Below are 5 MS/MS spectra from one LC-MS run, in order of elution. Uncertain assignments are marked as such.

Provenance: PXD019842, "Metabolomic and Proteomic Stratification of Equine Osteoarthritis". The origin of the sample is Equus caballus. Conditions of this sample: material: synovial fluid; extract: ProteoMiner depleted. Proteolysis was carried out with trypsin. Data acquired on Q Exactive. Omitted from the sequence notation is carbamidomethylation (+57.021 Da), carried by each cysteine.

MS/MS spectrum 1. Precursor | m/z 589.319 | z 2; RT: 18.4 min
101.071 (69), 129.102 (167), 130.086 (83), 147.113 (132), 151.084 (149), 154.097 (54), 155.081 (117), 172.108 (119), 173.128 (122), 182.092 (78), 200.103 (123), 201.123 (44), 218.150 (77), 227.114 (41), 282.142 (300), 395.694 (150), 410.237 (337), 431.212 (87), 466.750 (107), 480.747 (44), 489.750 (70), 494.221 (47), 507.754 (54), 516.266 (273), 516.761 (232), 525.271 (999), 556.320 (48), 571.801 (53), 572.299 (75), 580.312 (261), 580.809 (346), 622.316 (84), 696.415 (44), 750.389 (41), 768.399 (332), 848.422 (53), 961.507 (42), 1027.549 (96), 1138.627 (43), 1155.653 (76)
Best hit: QAISRPDAVAK, carrying a sodium ion in place of a proton (+21.982 Da) at an undetermined site
Posterior probability: 90%
Peak labels:
ion	m/z
a(1)	101.071
y(1)-H2O	129.102
y(1)-NH3	130.086
y(1)	147.113
a(2)	172.108
b(2)-H2O	182.092
b(2)	200.103
y(2)-NH3	201.123
y(2)	218.150
b(7)++	395.694
b(8)++	431.212
b(9)++	480.747
b(10)-NH3++	507.754
b(10)++	516.266
b(5)	556.320
precursor-H2O++	580.312
precursor-NH3++	580.809
y(6)	622.316
y(8)-NH3	848.422
y(9)-NH3	961.507

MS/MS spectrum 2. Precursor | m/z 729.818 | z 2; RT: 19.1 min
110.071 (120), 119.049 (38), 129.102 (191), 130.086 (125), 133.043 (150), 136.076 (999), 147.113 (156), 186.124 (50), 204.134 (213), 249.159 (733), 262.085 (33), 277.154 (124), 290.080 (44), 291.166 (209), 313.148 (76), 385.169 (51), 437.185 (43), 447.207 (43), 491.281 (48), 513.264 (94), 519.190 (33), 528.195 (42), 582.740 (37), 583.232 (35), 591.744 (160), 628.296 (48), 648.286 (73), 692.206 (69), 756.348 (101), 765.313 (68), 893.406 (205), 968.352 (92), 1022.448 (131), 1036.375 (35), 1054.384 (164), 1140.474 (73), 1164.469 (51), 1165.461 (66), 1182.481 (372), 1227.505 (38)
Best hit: unassigned

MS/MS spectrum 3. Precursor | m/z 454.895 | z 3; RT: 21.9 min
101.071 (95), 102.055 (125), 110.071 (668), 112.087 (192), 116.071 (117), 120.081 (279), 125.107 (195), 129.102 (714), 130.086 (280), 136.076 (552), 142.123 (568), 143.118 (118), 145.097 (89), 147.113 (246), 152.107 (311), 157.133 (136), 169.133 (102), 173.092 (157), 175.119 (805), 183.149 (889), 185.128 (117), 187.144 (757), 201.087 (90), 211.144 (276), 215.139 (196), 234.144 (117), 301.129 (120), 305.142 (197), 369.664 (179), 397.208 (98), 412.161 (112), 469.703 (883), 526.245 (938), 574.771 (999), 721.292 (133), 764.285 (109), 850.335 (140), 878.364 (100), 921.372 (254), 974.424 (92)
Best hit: LTPLAEEM[+31.9898]RDR
Posterior probability: 85%
Peak labels:
ion	m/z
imm. E	102.055
imm. R-NH3	112.087
internal LA-CO	157.133
internal AE-CO	173.092
y(1)	175.119
internal PL-CO	183.149
internal LA	185.128
a(2)	187.144
internal AE	201.087
internal PL	211.144
b(2)	215.139
y(4)++	305.142
y(5)++	369.664
y(7)++	469.703
y(8)++	526.245
y(9)++	574.771
y(5)-NH3	721.292
y(6)-NH3	850.335
y(7)-NH3	921.372

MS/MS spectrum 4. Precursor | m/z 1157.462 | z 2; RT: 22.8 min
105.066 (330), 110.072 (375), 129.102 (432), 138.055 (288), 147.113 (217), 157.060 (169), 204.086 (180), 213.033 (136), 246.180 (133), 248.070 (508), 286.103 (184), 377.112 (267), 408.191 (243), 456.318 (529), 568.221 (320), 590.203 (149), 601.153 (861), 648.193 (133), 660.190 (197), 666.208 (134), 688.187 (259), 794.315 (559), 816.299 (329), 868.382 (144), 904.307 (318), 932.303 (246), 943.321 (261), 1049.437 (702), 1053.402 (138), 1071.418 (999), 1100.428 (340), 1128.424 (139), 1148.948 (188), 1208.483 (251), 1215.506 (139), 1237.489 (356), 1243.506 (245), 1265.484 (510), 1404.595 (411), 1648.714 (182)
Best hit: SCESDSPFPVHPGTPECCTK, carrying a sodium ion in place of a proton (+21.982 Da) at an undetermined site
Posterior probability: 90%
Peak labels:
ion	m/z
imm. H	110.072
y(1)-H2O	129.102
y(1)	147.113
b(2)	248.070
b(3)	377.112
y(3)	408.191
y(4)	568.221
b(6)-H2O	648.193
b(6)	666.208
y(6)	816.299
y(15)++	868.382
y(9)-H2O	1053.402
y(9)	1071.418
precursor-NH3++	1148.948
y(10)	1208.483
a(11)	1215.506
b(11)	1243.506
y(12)	1404.595
y(14)	1648.714

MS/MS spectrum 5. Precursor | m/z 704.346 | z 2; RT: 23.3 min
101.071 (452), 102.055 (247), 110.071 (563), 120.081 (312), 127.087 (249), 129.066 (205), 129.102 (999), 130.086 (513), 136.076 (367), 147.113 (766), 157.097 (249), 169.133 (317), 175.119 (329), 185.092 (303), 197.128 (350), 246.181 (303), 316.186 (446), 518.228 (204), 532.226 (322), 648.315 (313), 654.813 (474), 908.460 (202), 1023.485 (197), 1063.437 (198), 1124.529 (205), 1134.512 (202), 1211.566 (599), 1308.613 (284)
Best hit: VPSTDFLHNEVK + a sodium ion in place of a proton (+21.982 Da) (site open)
Posterior probability: 90%
Peak labels:
ion	m/z
imm. H	110.071
imm. F	120.081
y(1)-H2O	129.102
y(1)-NH3	130.086
y(1)	147.113
internal PS-CO	157.097
a(2)	169.133
internal PS	185.092
b(2)	197.128
y(2)	246.181
y(11)++	654.813
y(7)	908.460
y(8)	1023.485
y(9)	1124.529
y(10)	1211.566
y(11)	1308.613